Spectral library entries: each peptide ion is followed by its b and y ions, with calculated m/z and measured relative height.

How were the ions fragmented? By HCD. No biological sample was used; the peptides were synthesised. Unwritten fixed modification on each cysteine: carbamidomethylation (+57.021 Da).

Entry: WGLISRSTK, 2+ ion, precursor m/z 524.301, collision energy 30
147.113	12	y1
244.108	65	b2
248.160	3	y2
335.193	4	y3
346.208	3	y6^2
357.192	32	b3
402.751	27	y7^2
431.261	25	y8^2
470.276	2	b4
491.294	5	y4
578.326	65	y5
691.410	77	y6
713.409	3	b6
800.441	3	b7
804.494	41	y7
861.515	100	y8
901.489	12	b8

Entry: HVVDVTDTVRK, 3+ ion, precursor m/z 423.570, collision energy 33
147.113	7	y1
226.119	6	b4^2
237.135	47	b2
252.169	12	y4^2
303.214	7	y2
309.682	5	y5^2
326.177	2	b6^2
336.203	14	b3
360.206	9	y6^2
402.282	15	y3
409.740	2	y7^2
451.230	100	b4
467.254	2	y8^2
503.330	43	y4
516.788	2	y9^2
550.298	33	b5
618.357	60	y5
651.346	1	b6
719.405	30	y6
766.373	2	b7
818.473	3	y7
933.500	5	y8

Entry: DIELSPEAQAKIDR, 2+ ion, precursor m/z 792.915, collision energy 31
175.119	17	y1
229.118	40	b2
290.146	7	y2
358.161	67	b3
403.230	7	y3
471.245	19	b4
514.280	40	y9^2
531.325	5	y4
557.796	26	y10^2
602.362	10	y5
614.338	10	y11^2
678.859	14	y12^2
730.421	5	y6
735.402	3	y13^2
801.458	14	y7
930.500	5	y8
1027.553	100	y9
1114.585	47	y10
1227.669	14	y11
1410.711	3	b13

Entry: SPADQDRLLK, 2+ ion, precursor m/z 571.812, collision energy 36
147.113	36	y1
185.092	52	b2
256.129	20	b3
260.197	12	y2
371.156	16	b4
373.281	4	y3
385.675	13	b7^2
386.737	4	y6^2
442.217	9	b8^2
444.251	4	y7^2
479.769	13	y8^2
498.759	3	b9^2
528.296	79	y9^2
529.382	28	y4
614.242	4	b6
644.409	20	y5
770.343	17	b7
772.468	48	y6
883.427	19	b8
887.495	72	y7
958.532	100	y8
996.511	19	b9
1055.584	5	y9

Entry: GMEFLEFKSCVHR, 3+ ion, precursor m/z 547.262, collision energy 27
175.119	9	y1
189.069	28	b2
312.178	2	y2
318.112	12	b3
393.706	4	y6^2
411.246	2	y3
465.180	3	b4
467.240	16	y7^2
531.761	26	y8^2
571.277	3	y4
588.303	45	y9^2
658.309	15	y5
661.837	70	y10^2
726.359	100	y11^2
786.404	6	y6
933.472	5	y7
1062.515	3	y8

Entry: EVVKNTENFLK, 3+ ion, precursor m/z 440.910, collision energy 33
147.113	81	y1
229.118	8	b2
260.197	64	y2
261.158	8	y4^2
376.203	6	y6^2
407.265	42	y3
497.272	45	y8^2
521.308	100	y4
546.806	13	y9^2
650.351	32	y5
751.398	23	y6
865.441	60	y7
993.536	8	y8

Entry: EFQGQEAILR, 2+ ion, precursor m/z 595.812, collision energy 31
175.119	17	y1
277.118	6	b2
288.203	28	y2
401.287	19	y3
405.177	3	b3
457.756	3	y8^2
472.324	31	y4
531.291	1	y9^2
601.367	40	y5
729.425	17	y6
786.447	100	y7
914.505	30	y8

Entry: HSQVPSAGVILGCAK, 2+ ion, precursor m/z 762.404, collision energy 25
147.113	3	y1
218.150	3	y2
225.098	22	b2
353.157	15	b3
378.181	1	y3
435.202	9	y4
452.225	71	b4
488.764	1	b10^2
536.795	4	y11^2
545.306	2	b11^2
548.286	6	y5
661.370	5	y6
693.874	2	y14^2
707.347	3	b7
817.460	6	y8
863.437	5	b9
888.497	3	y9
975.529	3	y10
976.521	6	b10
1072.582	100	y11
1089.605	5	b11
1171.650	12	y12
1299.709	16	y13
1377.694	3	b14
1386.741	10	y14

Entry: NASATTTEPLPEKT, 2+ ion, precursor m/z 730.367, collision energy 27
186.087	65	b2
248.160	19	y2
273.119	15	b3
344.156	8	b4
377.203	3	y3
445.204	10	b5
474.256	100	y4
546.252	3	b6
558.793	1	y10^2
587.340	4	y5
637.827	2	y12^2
647.299	2	b7
673.346	1	y13^2
684.393	49	y6
776.342	6	b8
813.435	12	y7
873.395	1	b9
914.483	22	y8
986.479	7	b10
1015.531	31	y9
1116.578	44	y10
1187.615	31	y11
1212.574	3	b12
1274.647	42	y12

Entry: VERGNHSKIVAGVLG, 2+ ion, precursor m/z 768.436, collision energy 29
189.123	11	y2
385.219	4	b3
390.691	4	b7^2
454.738	18	b8^2
511.281	20	b9^2
556.284	9	b5
560.815	23	b10^2
596.333	34	b11^2
624.844	43	b12^2
674.378	100	b13^2
693.343	16	b6
730.920	52	b14^2
780.375	12	b7
908.470	10	b8
1021.554	13	b9
1120.622	10	b10

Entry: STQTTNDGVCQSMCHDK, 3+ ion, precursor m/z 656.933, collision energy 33
147.113	17	y1
189.087	50	b2
262.140	28	y2
317.146	8	b3
389.155	4	y6^2
399.199	27	y3
418.193	7	b4
533.199	43	y8^2
559.229	42	y4
582.733	6	y9^2
611.244	38	y10^2
668.758	25	y11^2
690.270	27	y5
725.779	41	y12^2
748.311	4	b7
776.303	36	y13^2
777.302	82	y6
826.827	58	y14^2
890.856	11	y15^2
905.360	34	y7
1065.391	100	y8
1164.459	8	y9
1221.481	26	y10
1336.508	10	y11
1450.551	8	y12

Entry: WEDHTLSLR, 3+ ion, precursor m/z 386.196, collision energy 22
175.119	7	y1
284.611	2	b4^2
288.203	7	y2
295.187	7	y5^2
316.129	2	b2
335.135	3	b5^2
363.716	21	y6^2
375.235	56	y3
421.230	29	y7^2
485.751	100	y8^2
488.319	37	y4
568.215	3	b4
589.367	24	y5
669.263	1	b5

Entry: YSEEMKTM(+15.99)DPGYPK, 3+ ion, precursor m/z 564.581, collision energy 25
147.113	1	y1
244.166	21	y2
251.103	33	b2
281.155	4	y5^2
380.145	3	b3
462.710	1	y8^2
509.188	2	b4
526.758	6	y9^2
561.303	56	y5
566.220	6	b9^2
592.278	19	y10^2
656.799	21	y11^2
676.330	4	y6
721.321	88	y12^2
764.837	100	y13^2
924.413	5	y8
1052.508	1	y9
1285.508	3	b11

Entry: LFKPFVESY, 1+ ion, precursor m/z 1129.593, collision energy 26
261.160	1	b2
269.113	1	y2
389.255	2	b3
398.156	1	y3
486.307	3	b4
497.224	3	y4
633.376	8	b5
732.444	32	b6
741.345	100	y6
861.487	26	b7
869.440	26	y7
948.519	15	b8
1016.509	2	y8